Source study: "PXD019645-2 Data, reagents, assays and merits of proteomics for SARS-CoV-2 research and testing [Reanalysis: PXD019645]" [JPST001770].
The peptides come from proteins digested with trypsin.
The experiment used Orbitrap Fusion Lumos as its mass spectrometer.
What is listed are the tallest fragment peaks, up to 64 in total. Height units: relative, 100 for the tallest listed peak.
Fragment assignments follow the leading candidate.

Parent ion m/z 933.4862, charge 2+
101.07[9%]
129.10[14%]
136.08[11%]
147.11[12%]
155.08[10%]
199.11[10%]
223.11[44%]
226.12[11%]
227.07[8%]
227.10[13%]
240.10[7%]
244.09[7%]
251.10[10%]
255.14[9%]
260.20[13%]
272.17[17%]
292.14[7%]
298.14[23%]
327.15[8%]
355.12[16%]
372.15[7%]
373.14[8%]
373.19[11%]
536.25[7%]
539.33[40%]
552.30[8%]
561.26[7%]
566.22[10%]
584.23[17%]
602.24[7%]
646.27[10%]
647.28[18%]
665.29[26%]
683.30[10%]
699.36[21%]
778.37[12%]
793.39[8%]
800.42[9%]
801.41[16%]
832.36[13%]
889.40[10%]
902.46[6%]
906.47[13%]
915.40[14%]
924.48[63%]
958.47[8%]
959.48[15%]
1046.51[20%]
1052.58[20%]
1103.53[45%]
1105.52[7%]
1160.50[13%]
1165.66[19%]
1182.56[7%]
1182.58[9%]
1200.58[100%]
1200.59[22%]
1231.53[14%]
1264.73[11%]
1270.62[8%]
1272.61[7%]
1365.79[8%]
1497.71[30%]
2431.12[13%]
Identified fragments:
101.07,immonium Q
129.10,y1-H2O
136.08,immonium Y
147.11,y1
227.07,b2-H2O
260.20,y2
355.12,b3-H2O
373.14,b3
373.19,int. PQF
536.25,int. PQFY
552.30,y4
584.23,b5-H2O
602.24,b5
683.30,b6-H2O
699.36,y5
778.37,int. PQFYEI
906.47,y7-H2O
924.48,y7
1052.58,y8
1165.66,y9
1264.73,y10
Putative IDs: {"EDQQTVLKPQFYEIK": 0.99}
PTMs: none; Elemental formula: C85H132N20O27; Explained intensity: 31%; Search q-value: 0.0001; Observed mass: 1864.958 Da; Order taken from the database: E1-Q3, Q4-T5, P9-Q10, Y12-E13